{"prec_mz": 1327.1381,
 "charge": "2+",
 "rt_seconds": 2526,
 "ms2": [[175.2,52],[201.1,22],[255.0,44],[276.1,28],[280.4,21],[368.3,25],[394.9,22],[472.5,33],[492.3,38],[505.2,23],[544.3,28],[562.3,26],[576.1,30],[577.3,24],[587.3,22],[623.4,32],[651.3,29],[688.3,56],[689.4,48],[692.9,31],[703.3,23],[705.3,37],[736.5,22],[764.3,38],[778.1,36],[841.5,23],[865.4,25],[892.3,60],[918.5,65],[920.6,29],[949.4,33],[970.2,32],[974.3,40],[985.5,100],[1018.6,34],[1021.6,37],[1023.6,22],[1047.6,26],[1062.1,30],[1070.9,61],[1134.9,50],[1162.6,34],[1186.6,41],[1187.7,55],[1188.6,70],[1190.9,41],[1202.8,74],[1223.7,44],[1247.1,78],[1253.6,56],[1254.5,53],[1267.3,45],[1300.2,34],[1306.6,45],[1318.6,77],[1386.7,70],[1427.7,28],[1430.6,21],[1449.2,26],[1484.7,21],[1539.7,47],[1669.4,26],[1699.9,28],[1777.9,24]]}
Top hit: NASIQHLQEMDSGQEPTVGSQIQR
Est. probability: 99%
Modified residues: none; Elemental formula: C108H177N35O41S; Calculated monoisotopic mass: 2652.2562 Da; Precursor error: +2.1 ppm; Intensity explained: 24%; Bond coverage: 10 of 23; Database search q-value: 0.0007; Organism: Homo sapiens; Precursor neutral mass: 2652.262 Da
Peaks accounted for:
y(1) 175.2
y(4) 544.3
y(6) 688.3
y(9) 985.5
y(13) 1386.7
b(6) 651.3
b(7) 764.3
b(8) 892.3
b(9) 1021.6
b(14) 1539.7
y(14)-NH3 1484.7
b(3)-H2O 255.0
b(4)-H2O 368.3

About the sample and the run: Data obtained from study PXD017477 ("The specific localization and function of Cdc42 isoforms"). Sample: Homo sapiens. Recorded for this sample: strain: HEK; material: cell lysate; extract: GFP-Trap immunoprecipitation, on-bead trypsin/LysC digest; time: 2 days after transfection. Enzymatic digestion was performed using trypsin. Instrument: Orbitrap Fusion; fragmentation: HCD. Fragments were measured at unit resolution, so match them within 0.5 m/z.